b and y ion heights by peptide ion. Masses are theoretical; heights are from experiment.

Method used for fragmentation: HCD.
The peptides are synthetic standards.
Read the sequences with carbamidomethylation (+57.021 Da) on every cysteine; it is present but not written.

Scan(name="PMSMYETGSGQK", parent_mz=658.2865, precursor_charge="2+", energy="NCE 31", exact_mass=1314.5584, masses=[147.113, 229.101, 275.171, 316.133, 332.193, 419.225, 447.173, 476.246, 500.724, 577.294, 706.337, 739.279, 869.400, 1000.440, 1041.402, 1087.472, 1218.513], heights=[24, 24, 100, 12, 8, 2, 2, 7, 2, 12, 7, 2, 20, 3, 1, 31, 3], ion=["y(1)", "b(2)", "y(2)", "b(3)", "y(3)", "y(4)", "b(4)", "y(5)", "y(9)++", "y(6)", "y(7)", "b(6)", "y(8)", "y(9)", "b(10)", "y(10)", "y(11)"])

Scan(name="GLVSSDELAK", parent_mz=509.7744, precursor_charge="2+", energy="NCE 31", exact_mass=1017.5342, masses=[147.113, 171.113, 218.150, 270.181, 331.234, 357.213, 375.187, 424.722, 460.277, 481.264, 575.304, 662.336, 688.315, 749.368, 848.436, 872.436, 961.520], heights=[6, 58, 10, 12, 9, 2, 1, 2, 8, 1, 8, 28, 1, 100, 48, 1, 1], ion=["y(1)", "b(2)", "y(2)", "b(3)", "y(3)", "b(4)", "y(7)++", "y(8)++", "y(4)", "y(9)++", "y(5)", "y(6)", "b(7)", "y(7)", "y(8)", "b(9)", "y(9)"])

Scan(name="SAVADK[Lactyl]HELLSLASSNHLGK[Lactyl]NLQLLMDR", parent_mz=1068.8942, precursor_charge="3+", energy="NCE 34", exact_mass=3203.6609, masses=[159.076, 175.119, 258.145, 290.146, 329.182, 421.186, 444.209, 534.270, 612.317, 644.325, 647.354, 704.378, 755.414, 775.413, 781.384, 812.435, 855.951, 888.497, 899.467, 910.427, 916.961, 934.986, 973.503, 991.528, 1002.013, 1002.540, 1023.511, 1035.044, 1091.586, 1102.071, 1136.595, 1148.128, 1159.093, 1202.656, 1212.649, 1223.627, 1259.678, 1281.179, 1336.711, 1372.762, 1381.237, 1407.748, 1438.750, 1474.269, 1509.821, 1623.864, 1695.855, 1710.896, 1797.928, 1868.965], heights=[14, 37, 27, 6, 8, 11, 7, 15, 2, 7, 13, 4, 14, 12, 16, 2, 2, 15, 7, 28, 14, 8, 6, 6, 3, 27, 22, 15, 13, 4, 21, 12, 2, 15, 13, 7, 100, 18, 8, 44, 4, 9, 7, 7, 11, 3, 9, 3, 6, 4], ion=["b(2)", "y(1)", "b(3)", "y(2)", "b(4)", "y(3)", "b(5)", "y(4)", "b(11)++", "b(6)", "y(5)", "b(13)++", "y(12)++", "y(6)", "b(7)", "y(13)++", "y(14)++", "y(7)", "y(15)++", "b(8)", "b(17)++", "y(16)++", "b(18)++", "y(17)++", "b(19)++", "y(8)", "b(9)", "y(18)++", "y(19)++", "b(20)++", "b(10)", "y(20)++", "b(21)++", "y(9)", "y(21)++", "b(11)", "y(10)", "y(22)++", "b(12)", "y(11)", "y(23)++", "b(13)", "y(24)++", "y(25)++", "y(12)", "y(13)", "b(16)", "y(14)", "y(15)", "y(16)"])

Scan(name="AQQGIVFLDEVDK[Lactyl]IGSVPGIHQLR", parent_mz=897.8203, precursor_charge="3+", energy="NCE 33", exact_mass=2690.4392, masses=[175.119, 200.103, 288.203, 328.162, 385.183, 410.743, 416.262, 498.267, 532.304, 553.320, 588.846, 597.336, 666.405, 688.904, 723.426, 746.418, 795.952, 820.479, 857.488, 860.473, 917.987, 919.547, 972.515, 974.529, 1006.579, 1048.063, 1063.601, 1097.597, 1176.685, 1182.650, 1315.653, 1376.801, 1491.828, 1590.896, 1719.939, 1834.966, 1948.050], heights=[10, 25, 7, 6, 7, 13, 7, 5, 2, 17, 1, 3, 2, 1, 5, 1, 1, 100, 1, 2, 2, 10, 1, 3, 11, 4, 70, 3, 22, 2, 3, 8, 12, 3, 2, 3, 1], ion=["y(1)", "b(2)", "y(2)", "b(3)", "b(4)", "y(7)++", "y(3)", "b(5)", "y(10)++", "y(4)", "y(11)++", "b(6)", "y(5)", "y(12)++", "y(6)", "y(13)++", "y(14)++", "y(7)", "b(8)", "y(15)++", "y(16)++", "y(8)", "b(9)", "y(17)++", "y(9)", "y(18)++", "y(10)", "y(19)++", "y(11)", "y(21)++", "b(12)", "y(12)", "y(13)", "y(14)", "y(15)", "y(16)", "y(17)"])

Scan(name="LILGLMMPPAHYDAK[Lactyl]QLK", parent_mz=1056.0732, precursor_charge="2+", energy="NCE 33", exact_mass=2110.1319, masses=[147.113, 227.175, 260.197, 340.259, 388.255, 397.281, 510.365, 588.372, 621.828, 641.405, 659.409, 670.354, 735.874, 774.436, 937.499, 1074.558, 1145.595, 1242.648, 1339.700, 1452.738, 1470.741, 1601.781, 1771.887], heights=[13, 39, 8, 3, 4, 44, 13, 8, 5, 6, 16, 28, 2, 16, 23, 16, 11, 23, 100, 3, 14, 7, 3], ion=["y(1)", "b(2)", "y(2)", "b(3)", "y(3)", "b(4)", "b(5)", "y(4)", "y(10)++", "b(6)", "y(5)", "y(11)++", "y(12)++", "y(6)", "y(7)", "y(8)", "y(9)", "y(10)", "y(11)", "b(13)", "y(12)", "y(13)", "y(15)"])

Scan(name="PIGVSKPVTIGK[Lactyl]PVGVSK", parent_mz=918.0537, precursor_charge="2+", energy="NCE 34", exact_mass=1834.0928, masses=[147.113, 211.144, 268.166, 367.234, 454.266, 529.316, 582.361, 691.424, 879.530, 992.614, 1049.635], heights=[100, 45, 6, 7, 9, 8, 6, 25, 16, 6, 10], ion=["y(1)", "b(2)", "b(3)", "b(4)", "b(5)", "y(10)++", "b(6)", "y(13)++", "b(9)", "b(10)", "b(11)"])

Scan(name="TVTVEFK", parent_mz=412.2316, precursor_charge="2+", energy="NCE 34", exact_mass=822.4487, masses=[147.113, 201.123, 294.181, 302.171, 423.224, 522.292, 623.340, 722.408], heights=[54, 81, 100, 4, 28, 14, 66, 6], ion=["y(1)", "b(2)", "y(2)", "b(3)", "y(3)", "y(4)", "y(5)", "y(6)"])

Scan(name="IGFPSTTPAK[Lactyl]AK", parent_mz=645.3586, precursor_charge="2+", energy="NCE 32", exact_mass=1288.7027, masses=[147.113, 171.113, 218.150, 318.181, 418.266, 486.772, 489.303, 560.306, 572.306, 586.356, 588.817, 687.404, 788.451, 875.483, 972.536, 1119.604, 1143.604, 1176.626], heights=[100, 15, 9, 11, 9, 76, 11, 9, 2, 65, 1, 10, 33, 30, 43, 2, 1, 25], ion=["y(1)", "b(2)", "y(2)", "b(3)", "y(3)", "y(9)++", "y(4)", "y(10)++", "b(11)++", "y(5)", "y(11)++", "y(6)", "y(7)", "y(8)", "y(9)", "y(10)", "b(11)", "y(11)"])

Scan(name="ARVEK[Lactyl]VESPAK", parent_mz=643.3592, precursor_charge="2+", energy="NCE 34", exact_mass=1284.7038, masses=[147.113, 218.150, 228.146, 315.203, 328.690, 378.224, 402.235, 442.745, 456.257, 480.256, 486.261, 531.277, 630.346, 656.373, 755.441, 830.462, 884.484, 971.516, 1058.573, 1068.568, 1139.605], heights=[66, 16, 6, 93, 10, 5, 53, 8, 16, 1, 16, 11, 8, 30, 33, 10, 84, 100, 8, 3, 55], ion=["y(1)", "y(2)", "b(2)", "y(3)", "b(5)++", "b(6)++", "y(4)", "b(7)++", "b(4)", "y(8)++", "b(8)++", "y(5)", "y(6)", "b(5)", "b(6)", "y(7)", "b(7)", "b(8)", "y(9)", "b(9)", "b(10)"])

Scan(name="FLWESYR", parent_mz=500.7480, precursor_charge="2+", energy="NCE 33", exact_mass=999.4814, masses=[175.119, 261.160, 338.182, 370.672, 425.214, 554.257, 740.336, 853.420], heights=[18, 7, 2, 1, 20, 29, 100, 13], ion=["y(1)", "b(2)", "y(2)", "y(5)++", "y(3)", "y(4)", "y(5)", "y(6)"])

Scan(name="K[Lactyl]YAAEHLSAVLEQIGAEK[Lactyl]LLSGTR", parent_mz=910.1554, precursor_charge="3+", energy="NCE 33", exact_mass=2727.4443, masses=[175.119, 435.224, 533.304, 552.306, 646.388, 975.547, 1098.581, 1103.605, 1216.690], heights=[17, 100, 5, 3, 3, 72, 9, 59, 73], ion=["y(1)", "b(3)", "y(5)", "y(10)++", "y(6)", "y(8)", "b(19)++", "y(10)", "y(11)"])

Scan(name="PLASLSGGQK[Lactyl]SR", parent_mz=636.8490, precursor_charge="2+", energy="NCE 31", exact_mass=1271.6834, masses=[175.119, 211.144, 262.151, 282.181, 369.213, 396.204, 452.746, 462.267, 482.297, 531.781, 569.329, 588.323, 590.326, 647.347, 683.372, 704.369, 791.401, 811.431, 904.485, 991.517, 1062.554, 1098.579, 1175.638], heights=[11, 100, 7, 52, 22, 3, 1, 7, 5, 1, 2, 2, 3, 12, 2, 37, 71, 1, 19, 21, 37, 1, 3], ion=["y(1)", "b(2)", "y(2)", "b(3)", "b(4)", "y(7)++", "y(8)++", "y(3)", "b(5)", "y(10)++", "b(6)", "y(11)++", "y(4)", "y(5)", "b(8)", "y(6)", "y(7)", "b(9)", "y(8)", "y(9)", "y(10)", "b(11)", "y(11)"])

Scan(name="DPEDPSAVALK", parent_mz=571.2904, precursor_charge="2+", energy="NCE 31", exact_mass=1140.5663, masses=[147.113, 213.087, 260.197, 331.234, 342.130, 343.216, 430.302, 457.157, 501.340, 513.777, 588.372, 685.424, 800.451, 811.347, 882.384, 929.494, 995.468], heights=[36, 57, 16, 23, 25, 43, 14, 26, 6, 2, 6, 100, 38, 5, 6, 14, 7], ion=["y(1)", "b(2)", "y(2)", "y(3)", "b(3)", "y(7)++", "y(4)", "b(4)", "y(5)", "y(10)++", "y(6)", "y(7)", "y(8)", "b(8)", "b(9)", "y(9)", "b(10)"])